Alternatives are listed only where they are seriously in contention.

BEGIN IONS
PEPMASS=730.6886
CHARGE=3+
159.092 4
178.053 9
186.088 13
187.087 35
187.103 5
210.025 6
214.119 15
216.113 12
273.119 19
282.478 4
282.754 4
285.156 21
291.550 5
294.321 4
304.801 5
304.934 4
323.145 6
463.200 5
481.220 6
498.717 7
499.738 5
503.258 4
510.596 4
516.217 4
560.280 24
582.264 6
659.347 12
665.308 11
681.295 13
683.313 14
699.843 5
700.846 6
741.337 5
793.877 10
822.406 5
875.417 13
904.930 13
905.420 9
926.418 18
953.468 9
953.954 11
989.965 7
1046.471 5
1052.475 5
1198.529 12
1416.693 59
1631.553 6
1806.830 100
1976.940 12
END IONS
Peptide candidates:
1. VNAVGYGESRPVAD[Carbamidomethyl]NATAEGR [less likely]
2. VNAVGYGESRPVADNATAE[Carbamidomethyl]GR [less likely]
Too few site-determining ions to place the modification firmly.
Measured neutral mass: 2189.044 Da
Peak identities, assuming the first: y9^2 481.220, y13^2 700.846, y16^2 875.417, y17 1806.830, y18^2 953.468, y19 1976.940, b2 214.119, b3 285.156, b15^2 793.877

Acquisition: The sample was obtained from Pseudomonas aeruginosa BWHPSA046. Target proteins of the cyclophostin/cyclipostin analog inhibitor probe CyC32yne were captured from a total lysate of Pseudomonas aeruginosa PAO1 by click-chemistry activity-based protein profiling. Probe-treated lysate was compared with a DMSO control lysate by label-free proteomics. The digest was prepared with trypsin. The peptides were measured on Q Exactive Plus. Multiply charged fragments may be listed at their singly charged m/z, since the data were charge-deconvoluted.